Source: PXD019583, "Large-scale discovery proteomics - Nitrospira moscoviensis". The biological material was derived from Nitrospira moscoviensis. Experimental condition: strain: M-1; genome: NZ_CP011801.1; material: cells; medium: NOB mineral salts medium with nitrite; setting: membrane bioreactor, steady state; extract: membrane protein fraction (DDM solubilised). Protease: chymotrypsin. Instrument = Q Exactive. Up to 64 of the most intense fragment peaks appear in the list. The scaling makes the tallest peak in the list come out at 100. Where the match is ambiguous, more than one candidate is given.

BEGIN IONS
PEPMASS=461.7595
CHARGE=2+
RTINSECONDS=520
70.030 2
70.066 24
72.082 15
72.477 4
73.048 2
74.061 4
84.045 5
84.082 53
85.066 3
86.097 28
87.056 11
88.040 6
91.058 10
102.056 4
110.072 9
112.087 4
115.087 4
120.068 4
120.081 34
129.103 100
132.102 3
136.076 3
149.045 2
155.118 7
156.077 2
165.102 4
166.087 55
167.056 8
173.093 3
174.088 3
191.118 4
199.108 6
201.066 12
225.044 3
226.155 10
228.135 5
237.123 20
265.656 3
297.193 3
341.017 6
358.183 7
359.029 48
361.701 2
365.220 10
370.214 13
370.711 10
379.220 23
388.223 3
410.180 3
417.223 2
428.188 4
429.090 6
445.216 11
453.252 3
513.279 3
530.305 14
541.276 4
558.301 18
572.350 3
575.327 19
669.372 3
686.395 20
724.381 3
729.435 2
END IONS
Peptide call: NSRSIKAF
Estimated confidence: confident, 99%
Chemical formula: C40H67N13O12
Theoretical neutral mass: 921.5032 Da
Intensity explained: 47%
Source protein: Large ribosomal subunit protein bL9 (rplI, A0A0K2G6G8)
Protein positions: 40-47
Measured neutral mass: 921.504 Da
Cleavage: one end was not made by the enzyme
Stretches of unproven order: N1-R3
Peak labels: 166.087 [y1], 84.082 [immonium K-NH3], 120.081 [immonium F], 86.097 [immonium L/I], 379.220 [b7++], 237.123 [y2], 686.395 [b6], 558.301 [b5], 530.305 [a5], 370.214 [b7-H2O++], 87.056 [a1], 445.216 [b4], 365.220 [y3], 358.183 [b3], 541.276 [b5-NH3], 428.188 [b4-NH3], 112.087 [immonium R-NH3], 174.088 [a2], 669.372 [b6-NH3], 417.223 [a4]